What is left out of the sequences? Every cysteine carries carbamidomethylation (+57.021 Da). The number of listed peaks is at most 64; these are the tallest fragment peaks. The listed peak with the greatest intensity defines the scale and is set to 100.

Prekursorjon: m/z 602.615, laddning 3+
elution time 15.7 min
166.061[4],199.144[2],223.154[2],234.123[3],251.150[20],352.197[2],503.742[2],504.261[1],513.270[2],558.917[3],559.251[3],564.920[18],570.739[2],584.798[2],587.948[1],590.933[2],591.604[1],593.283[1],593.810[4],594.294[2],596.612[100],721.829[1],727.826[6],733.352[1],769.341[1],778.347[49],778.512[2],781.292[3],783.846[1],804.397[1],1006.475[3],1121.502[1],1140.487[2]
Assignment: IHTGEKPYVCQECGK
Confidence: 0.90
Also possible: n/a
Mods: only the fixed ones
Theoretical neutral mass: 1804.8236 Da
Matched intensity: 85%
Cleavages seen: 7 of 14
Fragment annotation: a2 = 223.154; b2 = 251.150; b3 = 352.197; b9-H2O++ = 504.261; b9++ = 513.270; y14+++ = 564.920; y9++ = 570.739; b10++ = 593.283; prec-H2O+++ = 596.612; b12++ = 721.829; y12++ = 727.826; y13-H2O++ = 769.341; y13++ = 778.347; y6 = 781.292; y9 = 1140.487

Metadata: Sample details: run type: standard. The experiment used HCD for fragmentation. Origin: chemical peptide synthesis.